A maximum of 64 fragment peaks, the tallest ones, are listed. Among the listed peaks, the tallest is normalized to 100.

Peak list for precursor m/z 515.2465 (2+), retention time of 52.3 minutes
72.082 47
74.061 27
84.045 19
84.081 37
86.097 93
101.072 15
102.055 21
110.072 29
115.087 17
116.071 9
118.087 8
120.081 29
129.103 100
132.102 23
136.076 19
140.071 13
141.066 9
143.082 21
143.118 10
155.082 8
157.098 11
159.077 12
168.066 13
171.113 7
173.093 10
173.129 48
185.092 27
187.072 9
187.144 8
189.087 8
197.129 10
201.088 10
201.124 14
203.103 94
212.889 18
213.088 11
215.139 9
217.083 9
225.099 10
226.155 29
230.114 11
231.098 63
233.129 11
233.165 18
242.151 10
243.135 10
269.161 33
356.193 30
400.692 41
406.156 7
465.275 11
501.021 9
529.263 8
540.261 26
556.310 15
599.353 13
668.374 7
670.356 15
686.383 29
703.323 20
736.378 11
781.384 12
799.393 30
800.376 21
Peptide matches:
* TEENSLSHL (near certain)
Molecular formula: C42H68N12O18; Mass error: +1.0 ppm; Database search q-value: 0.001; Protein match: Golgin subfamily B member 1 (GOLGB1, Q14789); Position in protein: 2795-2803; Species: Homo sapiens; Residues the ladder does not order: T1-E2, S5-L6
Assignments:
m/z 132.102: y1+
m/z 269.161: y2+
m/z 356.193: y3+
m/z 556.310: y5+
m/z 670.356: y6+
m/z 799.393: y7+
m/z 231.098: b2+
m/z 781.384: y7-H2O+
m/z 213.088: b2-H2O+
m/z 74.061: a1+
m/z 203.103: a2+
m/z 84.045: imm(E-H2O)
m/z 86.097: imm(L/I)
m/z 102.055: imm(E)
m/z 110.072: imm(H)

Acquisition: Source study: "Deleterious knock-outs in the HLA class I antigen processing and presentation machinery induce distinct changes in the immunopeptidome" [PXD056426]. The sample was prepared from Homo sapiens. HLA-I complexes immunoprecipitated with cross-linked W6/32 antibody from 10^8 cells, C18 desalting, iRT spike-in; Easy-nLC 1200 with 450 mm C18 column, 120 min gradient, Q Exactive HF-X, DDA Top20 and DIA. Sample details: strain: HAP1; material: cultured cells; extract: HLA class I immunopeptides (W6/32 immunoprecipitation). Enzyme field: none; sample not digested. The spectra were recorded with HCD fragmentation.